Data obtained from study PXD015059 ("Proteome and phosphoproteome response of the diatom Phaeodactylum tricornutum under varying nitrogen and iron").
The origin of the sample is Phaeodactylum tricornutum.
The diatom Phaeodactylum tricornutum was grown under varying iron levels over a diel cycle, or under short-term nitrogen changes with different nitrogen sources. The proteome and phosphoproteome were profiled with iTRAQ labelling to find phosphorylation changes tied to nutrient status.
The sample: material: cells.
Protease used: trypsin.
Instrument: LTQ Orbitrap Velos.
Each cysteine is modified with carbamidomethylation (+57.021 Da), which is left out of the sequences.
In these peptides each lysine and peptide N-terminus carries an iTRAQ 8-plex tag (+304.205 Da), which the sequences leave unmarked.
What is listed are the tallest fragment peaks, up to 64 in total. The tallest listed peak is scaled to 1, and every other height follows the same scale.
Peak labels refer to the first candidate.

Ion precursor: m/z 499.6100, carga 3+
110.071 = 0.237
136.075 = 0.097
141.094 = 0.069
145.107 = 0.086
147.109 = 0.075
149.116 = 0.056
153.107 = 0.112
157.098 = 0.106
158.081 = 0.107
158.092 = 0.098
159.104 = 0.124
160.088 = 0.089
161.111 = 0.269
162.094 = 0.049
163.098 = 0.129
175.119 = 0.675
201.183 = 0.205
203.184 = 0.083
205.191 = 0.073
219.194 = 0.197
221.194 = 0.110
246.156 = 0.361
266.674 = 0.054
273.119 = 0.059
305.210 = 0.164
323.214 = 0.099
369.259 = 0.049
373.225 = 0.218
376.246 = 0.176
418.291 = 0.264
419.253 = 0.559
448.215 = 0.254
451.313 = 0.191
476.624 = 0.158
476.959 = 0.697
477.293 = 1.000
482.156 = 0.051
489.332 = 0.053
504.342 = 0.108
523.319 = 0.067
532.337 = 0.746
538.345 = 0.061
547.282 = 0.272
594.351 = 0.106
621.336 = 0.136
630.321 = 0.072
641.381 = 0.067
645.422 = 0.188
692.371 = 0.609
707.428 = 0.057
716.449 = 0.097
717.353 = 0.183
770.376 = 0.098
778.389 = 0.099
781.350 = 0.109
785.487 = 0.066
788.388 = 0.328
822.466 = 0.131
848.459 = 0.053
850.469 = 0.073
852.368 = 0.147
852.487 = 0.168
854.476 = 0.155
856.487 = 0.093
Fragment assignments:
- y1 +R, 175.12
- y2 +A, 246.16
- y4 +SD, 448.22
- y5 +V, 547.28
- y7 +SM(+15.99), 781.35
- b1 +N, 419.25
- b2 +L, 532.34
- b3 +L, 645.42
- b4 +A, 716.45
- y1-NH3, 158.09
- y6-CH4SO, 630.32
- y7-CH4SO, 717.35
- y8-CH4SO, 788.39
- b5-H2O, 785.49
- a2, 504.34
- whole tag, 305.21
Rank 1: NLLASM(+15.99)VSDAR
Certainty: high
Could also be: none
Modifications: oxidation on M6
Error: +7.4 ppm
Share of listed intensity explained: 36%
Bond coverage: 8 of 10
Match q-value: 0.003
Protein's organism: Phaeodactylum tricornutum